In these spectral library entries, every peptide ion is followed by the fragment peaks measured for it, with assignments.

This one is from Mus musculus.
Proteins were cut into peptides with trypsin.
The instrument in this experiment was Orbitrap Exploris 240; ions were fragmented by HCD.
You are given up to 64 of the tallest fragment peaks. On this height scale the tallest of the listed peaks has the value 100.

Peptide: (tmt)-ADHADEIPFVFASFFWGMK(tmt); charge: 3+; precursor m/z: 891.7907
110.071 ... 78 imm H
120.081 ... 69 imm F
136.076 ... 32
143.118 ... 8
159.092 ... 28 imm W
175.119 ... 11
187.071 ... 8 internal-AD
188.160 ... 9
217.133 ... 30 internal-PF-CO
230.170 ... 100 tag ion
243.134 ... 9 internal-EI
245.128 ... 45 internal-PF
248.180 ... 22
312.669 ... 9 b4(2+)
344.197 ... 23 internal-PFV
369.141 ... 8
370.182 ... 38 b5(2+)
376.276 ... 54 y1
378.700 ... 8
387.704 ... 9
416.234 ... 14 b2
420.706 ... 19
434.704 ... 70 b6(2+)
437.238 ... 14
447.313 ... 8
468.209 ... 7
468.244 ... 18
477.248 ... 18
482.240 ... 11 b7-H2O(2+)
491.246 ... 51 b7(2+)
504.334 ... 12
507.316 ... 19 y2
526.319 ... 10
539.773 ... 28 b8(2+)
553.294 ... 9 b3
564.338 ... 58 y3
590.316 ... 11
601.353 ... 10
613.306 ... 26 b9(2+)
616.351 ... 8
662.840 ... 15 b10(2+)
691.367 ... 8
739.359 ... 25 b5
745.394 ... 11
748.385 ... 10
750.416 ... 47 y4
764.419 ... 11
774.402 ... 22
782.131 ... 11
792.413 ... 41
840.406 ... 11 a6
868.400 ... 66 b6
897.486 ... 30 y5
916.533 ... 8
953.492 ... 12 a7
981.483 ... 84 b7
998.066 ... 15
1044.549 ... 17 y6
1054.610 ... 10
1131.590 ... 8 y7
1132.593 ... 8 y7 M+1
1202.627 ... 9 y8
1225.608 ... 8 b9
1474.805 ... 9
Reliability: almost certain